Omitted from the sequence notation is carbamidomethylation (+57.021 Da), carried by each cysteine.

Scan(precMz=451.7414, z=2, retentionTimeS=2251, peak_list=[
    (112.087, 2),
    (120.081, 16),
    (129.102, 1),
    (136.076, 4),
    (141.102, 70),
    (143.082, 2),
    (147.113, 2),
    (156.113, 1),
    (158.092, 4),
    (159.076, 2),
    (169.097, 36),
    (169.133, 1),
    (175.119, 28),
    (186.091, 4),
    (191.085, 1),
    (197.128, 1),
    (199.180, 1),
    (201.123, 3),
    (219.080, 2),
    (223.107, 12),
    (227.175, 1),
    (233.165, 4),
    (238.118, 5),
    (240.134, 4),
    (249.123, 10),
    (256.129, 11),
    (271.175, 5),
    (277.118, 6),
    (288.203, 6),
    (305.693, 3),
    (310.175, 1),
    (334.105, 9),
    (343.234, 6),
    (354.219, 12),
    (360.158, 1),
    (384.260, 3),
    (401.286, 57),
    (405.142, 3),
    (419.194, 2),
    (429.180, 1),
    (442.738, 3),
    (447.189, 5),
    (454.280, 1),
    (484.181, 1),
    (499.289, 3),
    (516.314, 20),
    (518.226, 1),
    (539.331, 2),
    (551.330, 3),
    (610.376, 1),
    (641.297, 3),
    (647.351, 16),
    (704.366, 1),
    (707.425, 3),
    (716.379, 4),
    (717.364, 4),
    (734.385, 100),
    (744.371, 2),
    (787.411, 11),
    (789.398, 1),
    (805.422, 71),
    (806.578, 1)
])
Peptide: PASMDLLR (confidence 0.99)
Mods: none | Chemical formula: C38H67N11O12S | Mass error: -1.0 ppm | Intensity explained: 81% | From protein: Lck-interacting transmembrane adapter 1 (LIME1, Q9H400) | Protein positions: 93-100 | Precursor neutral mass: 901.468 Da | Residues whose order the peaks leave open: none
Annotated peaks: 734.385 = y6; 805.422 = y7; 141.102 = a2; 401.286 = y3; 169.097 = b2; 175.119 = y1; 516.314 = y4; 647.351 = y5; 256.129 = b3; 787.411 = y7-H2O; 334.105 = internal-SMD; 288.203 = y2; 271.175 = y2-NH3; 447.189 = internal-SMDL; 238.118 = b3-H2O; 158.092 = y1-NH3; 716.379 = y6-H2O; 717.364 = y6-NH3; 499.289 = y4-NH3; 384.260 = y3-NH3; 405.142 = internal-ASMD; 442.738 = precursor-H2O++; 112.087 = Imm-R-NH3; 219.080 = internal-SM; 159.076 = internal-AS; 484.181 = b5-H2O; 199.180 = internal-LL-CO; 191.085 = internal-SM-CO; 360.158 = internal-MDL; 227.175 = internal-LL

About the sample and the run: Taxonomy: Homo sapiens. Digestion of the proteins employed trypsin. The peptide ions were fragmented by HCD.